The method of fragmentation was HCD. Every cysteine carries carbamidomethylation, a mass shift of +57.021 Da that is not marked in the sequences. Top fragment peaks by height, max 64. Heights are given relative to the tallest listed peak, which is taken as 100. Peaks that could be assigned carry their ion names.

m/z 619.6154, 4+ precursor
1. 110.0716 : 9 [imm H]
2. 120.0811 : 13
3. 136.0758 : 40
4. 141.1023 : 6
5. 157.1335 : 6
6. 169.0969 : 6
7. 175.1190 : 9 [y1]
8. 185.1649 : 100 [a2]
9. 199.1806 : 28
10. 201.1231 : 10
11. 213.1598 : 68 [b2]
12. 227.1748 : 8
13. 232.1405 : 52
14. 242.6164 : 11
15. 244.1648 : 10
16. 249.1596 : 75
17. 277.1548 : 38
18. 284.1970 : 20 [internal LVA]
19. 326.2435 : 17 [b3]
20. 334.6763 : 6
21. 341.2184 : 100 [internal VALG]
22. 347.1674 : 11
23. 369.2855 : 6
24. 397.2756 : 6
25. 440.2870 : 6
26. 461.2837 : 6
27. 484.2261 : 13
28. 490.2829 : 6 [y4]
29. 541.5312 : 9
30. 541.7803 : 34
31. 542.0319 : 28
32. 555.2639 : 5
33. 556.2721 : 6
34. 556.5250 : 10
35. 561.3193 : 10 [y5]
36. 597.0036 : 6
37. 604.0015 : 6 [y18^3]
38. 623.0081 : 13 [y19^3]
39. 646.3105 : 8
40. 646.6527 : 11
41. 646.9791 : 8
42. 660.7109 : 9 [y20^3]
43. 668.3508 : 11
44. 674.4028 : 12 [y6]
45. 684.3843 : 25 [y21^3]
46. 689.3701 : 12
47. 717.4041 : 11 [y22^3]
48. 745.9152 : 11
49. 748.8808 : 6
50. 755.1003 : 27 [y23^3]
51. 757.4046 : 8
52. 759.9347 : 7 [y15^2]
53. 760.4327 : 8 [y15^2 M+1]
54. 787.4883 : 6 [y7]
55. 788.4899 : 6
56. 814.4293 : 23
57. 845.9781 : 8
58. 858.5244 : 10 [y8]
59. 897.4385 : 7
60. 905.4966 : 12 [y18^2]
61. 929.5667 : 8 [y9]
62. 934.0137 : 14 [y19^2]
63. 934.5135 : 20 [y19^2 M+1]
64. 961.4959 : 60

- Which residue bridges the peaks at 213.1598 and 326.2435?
  The residue matching the gap of 113.0837 is leucine or isoleucine (L/I), residue mass 113.0841.

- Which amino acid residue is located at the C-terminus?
  It is arginine (R).

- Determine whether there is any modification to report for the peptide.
  Nope.

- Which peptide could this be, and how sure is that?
  LVLVALGPGHGLQGPHAALLAAMLR (prob. 0.99)

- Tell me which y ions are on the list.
  y1, y4, y5, y6, y7, y8, y9, y15, y18, y19, y20, y21, y22 and y23.

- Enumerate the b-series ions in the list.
  b2 and b3.

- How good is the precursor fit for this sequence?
  Theoretical m/z = 619.6150, thus error = +0.7 ppm.